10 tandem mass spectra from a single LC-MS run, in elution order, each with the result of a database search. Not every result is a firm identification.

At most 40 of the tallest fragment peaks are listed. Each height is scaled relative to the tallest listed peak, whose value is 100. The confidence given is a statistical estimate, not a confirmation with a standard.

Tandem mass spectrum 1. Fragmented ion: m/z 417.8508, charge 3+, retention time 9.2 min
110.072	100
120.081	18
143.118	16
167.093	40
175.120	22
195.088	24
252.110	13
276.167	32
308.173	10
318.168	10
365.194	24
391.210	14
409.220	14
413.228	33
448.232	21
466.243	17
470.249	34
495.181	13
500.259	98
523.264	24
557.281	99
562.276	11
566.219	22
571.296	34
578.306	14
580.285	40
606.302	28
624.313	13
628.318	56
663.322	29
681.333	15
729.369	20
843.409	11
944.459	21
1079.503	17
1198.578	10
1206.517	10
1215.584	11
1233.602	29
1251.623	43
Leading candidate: FKH(cam)TDAC(cam)C(cam)R (prob. 0.30); alternatively (cam)-FKHTDAC(cam)C(cam)R (prob. 0.25); alternatively FK(cam)HTDAC(cam)C(cam)R (prob. 0.15); alternatively FKHTD(cam)AC(cam)C(cam)R (prob. 0.05)
Observed mass: 1250.531 Da
Matched peaks for the leading candidate:
110.072 immonium H
120.081 immonium F
175.120 y(1)
276.167 b(2)
470.249 b(3)
495.181 y(3)
566.219 y(4)
571.296 b(4)

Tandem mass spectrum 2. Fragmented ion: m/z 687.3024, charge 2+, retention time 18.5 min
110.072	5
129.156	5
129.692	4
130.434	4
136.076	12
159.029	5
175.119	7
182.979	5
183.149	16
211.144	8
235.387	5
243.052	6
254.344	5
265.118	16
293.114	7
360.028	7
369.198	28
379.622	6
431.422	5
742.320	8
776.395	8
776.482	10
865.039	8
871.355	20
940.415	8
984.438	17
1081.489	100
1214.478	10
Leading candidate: YEPLEEEDH(cam)R (prob. 0.75)
Observed mass: 1372.590 Da
Matched peaks:
110.072 immonium H
136.076 immonium Y
175.119 y(1)
183.149 int(PL-CO)
211.144 int(PL)
265.118 a(2)
293.114 b(2)
369.198 y(2)
871.355 y(6)
984.438 y(7)
1081.489 y(8)

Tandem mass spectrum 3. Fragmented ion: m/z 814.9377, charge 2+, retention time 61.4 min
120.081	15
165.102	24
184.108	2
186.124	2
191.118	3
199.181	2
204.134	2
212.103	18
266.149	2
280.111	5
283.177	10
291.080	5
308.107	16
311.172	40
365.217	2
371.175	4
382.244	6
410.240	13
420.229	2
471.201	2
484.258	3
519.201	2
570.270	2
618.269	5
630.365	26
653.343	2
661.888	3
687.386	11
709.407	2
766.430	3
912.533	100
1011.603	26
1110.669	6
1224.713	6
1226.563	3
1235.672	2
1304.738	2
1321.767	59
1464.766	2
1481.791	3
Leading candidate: FC(cam)PNVVPK(cam)PLC(cam)IK (prob. 0.35); alternatively FC(cam)PNVVPKPLC(cam)IK(cam) (prob. 0.35)
Observed mass: 1627.861 Da
Matched peaks for the leading candidate:
120.081 immonium F
184.108 int(PN-CO)
212.103 int(PN)
280.111 a(2)
283.177 int(PK(cam))
308.107 b(2)
311.172 int(PNV)
371.175 int(PLC(cam))
382.244 int(VPK(cam))
410.240 int(PNVV)
420.229 y(3)
471.201 int(C(cam)PNV)
484.258 int(PLC(cam)I)
519.201 b(4)
618.269 b(5)
630.365 y(5)
653.343 int(PK(cam)PLC(cam))
766.430 int(PK(cam)PLC(cam)I)
912.533 y(7)
1011.603 y(8)
1110.669 y(9)
1224.713 y(10)
1304.738 y(11)-NH3
1321.767 y(11)
1481.791 y(12)

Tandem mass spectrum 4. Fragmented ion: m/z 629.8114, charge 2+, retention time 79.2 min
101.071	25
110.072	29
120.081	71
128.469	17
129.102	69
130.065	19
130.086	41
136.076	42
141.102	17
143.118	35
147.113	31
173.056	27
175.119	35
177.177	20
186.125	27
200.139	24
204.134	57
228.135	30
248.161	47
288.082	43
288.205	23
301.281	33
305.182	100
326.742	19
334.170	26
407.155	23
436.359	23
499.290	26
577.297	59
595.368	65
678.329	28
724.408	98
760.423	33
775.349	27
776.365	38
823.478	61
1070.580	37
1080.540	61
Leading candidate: DGDFVEGLLHR selected as M+1 (prob. 0.90)
Chemical formula: C55H84N16O18
Matched intensity: 29%
Backbone bonds with an ion: 6 of 10
Protein match: Uncharacterized protein LOC408327 (408327, A0A7M7R554)
Observed mass: 1257.608 Da (M+1 peak)
Matched peaks:
110.072 immonium H
120.081 immonium F
173.056 b(2)
175.119 y(1)
288.082 b(3)
595.368 y(5)
724.408 y(6)
823.478 y(7)

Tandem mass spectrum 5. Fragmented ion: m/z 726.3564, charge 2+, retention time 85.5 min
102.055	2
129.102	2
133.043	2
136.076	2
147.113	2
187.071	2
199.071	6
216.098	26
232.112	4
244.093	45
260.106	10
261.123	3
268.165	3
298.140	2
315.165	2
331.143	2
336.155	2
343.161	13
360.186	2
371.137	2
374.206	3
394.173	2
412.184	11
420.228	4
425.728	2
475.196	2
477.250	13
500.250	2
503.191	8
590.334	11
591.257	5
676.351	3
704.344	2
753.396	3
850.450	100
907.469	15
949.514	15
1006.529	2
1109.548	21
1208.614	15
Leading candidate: (cam)-GEVC(cam)VPYLGC(cam)IK (prob. 0.55); alternatively GE(cam)VC(cam)VPYLGC(cam)IK (prob. 0.20)
Observed mass: 1450.698 Da
Matched peaks for the leading candidate:
102.055 immonium E
129.102 y(1)-H2O
133.043 immonium C(cam)
136.076 immonium Y
147.113 y(1)
216.098 a(2)
232.112 int(VC(cam)-CO)
244.093 b(2)
260.106 int(VC(cam))
261.123 int(PY)
315.165 a(3)
331.143 int(LGC(cam))
343.161 b(3)
374.206 int(PYL)
420.228 y(3)
425.728 y(7)++
475.196 a(4)
477.250 y(4)
503.191 b(4)
590.334 y(5)
591.257 int(PYLGC(cam))
704.344 int(PYLGC(cam)I)
753.396 y(6)
850.450 y(7)
949.514 y(8)
1109.548 y(9)
1208.614 y(10)

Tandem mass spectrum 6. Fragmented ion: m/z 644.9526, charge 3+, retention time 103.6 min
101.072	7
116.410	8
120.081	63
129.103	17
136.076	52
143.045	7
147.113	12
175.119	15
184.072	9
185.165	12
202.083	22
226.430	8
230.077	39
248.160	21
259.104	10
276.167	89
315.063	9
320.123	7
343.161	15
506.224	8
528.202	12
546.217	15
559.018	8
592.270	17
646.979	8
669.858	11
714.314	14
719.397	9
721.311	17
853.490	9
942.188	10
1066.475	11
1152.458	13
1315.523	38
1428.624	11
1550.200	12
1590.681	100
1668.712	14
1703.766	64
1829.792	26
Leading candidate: NDIYYQVFFEGGSDTR with a sodium ion in place of a proton (+21.982 Da); the site is not settled (prob. 0.40)
Observed mass: 1931.836 Da
Matched peaks:
101.072 immonium Q
120.081 immonium F
136.076 immonium Y
175.119 y(1)
202.083 a(2)
230.077 b(2)
276.167 y(2)
343.161 b(3)
506.224 b(4)
592.270 y(6)
714.314 y(12)++
1590.681 y(13)
1703.766 y(14)

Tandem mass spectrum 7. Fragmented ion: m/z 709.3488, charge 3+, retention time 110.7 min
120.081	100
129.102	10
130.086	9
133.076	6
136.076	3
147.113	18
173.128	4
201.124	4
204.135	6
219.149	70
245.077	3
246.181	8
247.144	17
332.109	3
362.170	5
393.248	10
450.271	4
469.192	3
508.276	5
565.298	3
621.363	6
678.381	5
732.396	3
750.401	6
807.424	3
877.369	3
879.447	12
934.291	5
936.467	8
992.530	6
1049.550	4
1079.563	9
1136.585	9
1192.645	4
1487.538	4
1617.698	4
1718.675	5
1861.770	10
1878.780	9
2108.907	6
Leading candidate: FVDE(cam)SANNLSIEELDFVK (prob. 0.35); alternatively FVDESANNLSIE(cam)ELDFVK (prob. 0.30)
Observed mass: 2125.025 Da
Matched peaks for the leading candidate:
120.081 immonium F
129.102 y(1)-H2O
130.086 y(1)-NH3
147.113 y(1)
173.128 int(LS-CO)
201.124 int(LS)
219.149 a(2)
246.181 y(2)
247.144 b(2)
362.170 b(3)
393.248 y(3)
508.276 y(4)
621.363 y(5)
732.396 y(6)-H2O
750.401 y(6)
879.447 y(7)
992.530 y(8)
1079.563 y(9)
1192.645 y(10)

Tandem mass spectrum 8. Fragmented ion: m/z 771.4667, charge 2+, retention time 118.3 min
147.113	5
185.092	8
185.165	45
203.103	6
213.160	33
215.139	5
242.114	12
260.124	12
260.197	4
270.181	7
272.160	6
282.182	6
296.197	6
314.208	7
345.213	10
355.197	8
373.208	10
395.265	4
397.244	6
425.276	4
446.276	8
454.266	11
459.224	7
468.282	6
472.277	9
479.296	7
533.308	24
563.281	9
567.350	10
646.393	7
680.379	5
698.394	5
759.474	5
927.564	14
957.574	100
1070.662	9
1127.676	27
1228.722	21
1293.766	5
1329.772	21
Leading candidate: VLTTGLPTLISWIK (prob. 0.75)
Observed mass: 1540.919 Da
Matched peaks:
147.113 y(1)
185.092 int(TT-H2O)
185.165 a(2)
203.103 int(TT)
213.160 b(2)
215.139 int(LT)
242.114 int(TTG-H2O)
260.124 int(TTG)
260.197 y(2)
272.160 int(TGL)
296.197 b(3)-H2O
314.208 b(3)
373.208 int(LTTG)
397.244 b(4)-H2O
425.276 int(LPTL)
446.276 y(3)
454.266 b(5)-H2O
472.277 b(5)
479.296 y(8)++
533.308 y(4)
567.350 b(6)-H2O
646.393 y(5)
759.474 y(6)
957.574 y(8)
1070.662 y(9)
1127.676 y(10)
1228.722 y(11)
1329.772 y(12)

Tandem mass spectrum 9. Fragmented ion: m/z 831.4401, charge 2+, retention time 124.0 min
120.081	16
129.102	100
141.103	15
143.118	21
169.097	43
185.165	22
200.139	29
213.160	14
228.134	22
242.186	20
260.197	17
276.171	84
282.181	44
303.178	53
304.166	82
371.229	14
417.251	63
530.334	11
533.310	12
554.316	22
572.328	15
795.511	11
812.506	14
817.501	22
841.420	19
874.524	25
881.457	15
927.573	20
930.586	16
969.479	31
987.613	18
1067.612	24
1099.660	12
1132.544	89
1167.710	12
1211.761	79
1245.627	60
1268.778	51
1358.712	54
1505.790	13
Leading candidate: (cam)-VFLLYQYLFDQR (prob. 0.80)
Observed mass: 1660.866 Da
Matched peaks:
120.081 immonium F
129.102 a(1)
276.171 a(2)
303.178 y(2)
304.166 b(2)
417.251 b(3)
530.334 b(4)
841.420 y(6)
969.479 y(7)
1132.544 y(8)
1245.627 y(9)
1358.712 y(10)
1505.790 y(11)

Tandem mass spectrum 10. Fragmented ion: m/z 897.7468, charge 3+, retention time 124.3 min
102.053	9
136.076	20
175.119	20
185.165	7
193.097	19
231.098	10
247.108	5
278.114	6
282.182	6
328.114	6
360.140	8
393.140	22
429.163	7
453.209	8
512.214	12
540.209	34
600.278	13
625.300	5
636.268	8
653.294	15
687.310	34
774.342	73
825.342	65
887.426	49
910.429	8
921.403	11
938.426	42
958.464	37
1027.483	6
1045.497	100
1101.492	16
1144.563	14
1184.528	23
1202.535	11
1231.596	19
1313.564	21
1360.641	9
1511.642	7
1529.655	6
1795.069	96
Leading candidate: (cam)-YGDFLGDIYTEESVSALSSFYDR (prob. 0.55); alternatively YGD(cam)FLGDIYTEESVSALSSFYDR (prob. 0.10)
Observed mass: 2690.219 Da
Matched peaks for the leading candidate:
136.076 immonium Y
175.119 y(1)
193.097 a(1)
231.098 int(TE)
278.114 b(2)
360.140 int(TEE)
393.140 b(3)
453.209 y(3)
512.214 a(4)
540.209 b(4)
600.278 y(4)
625.300 a(5)
653.294 b(5)
687.310 y(5)
774.342 y(6)
825.342 b(7)
887.426 y(7)
910.429 a(8)
938.426 b(8)
958.464 y(8)
1027.483 y(9)-H2O
1045.497 y(9)
1101.492 b(9)
1144.563 y(10)
1184.528 b(10)-H2O
1202.535 b(10)
1231.596 y(11)
1313.564 b(11)-H2O
1360.641 y(12)
1529.655 b(13)-H2O

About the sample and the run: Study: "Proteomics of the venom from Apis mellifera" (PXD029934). The sample was sourced from Apis mellifera. Proteo-transcriptomic and comparative genomic study of the origin of bee venom genes across hymenopteran genomes. This dataset holds a single shotgun proteomics run of crude honeybee venom used to validate transcriptome-predicted venom proteins. Conditions of this sample: material: crude venom. Protease for the digest: trypsin. Tandem mass spectra were obtained on Q Exactive HF-X.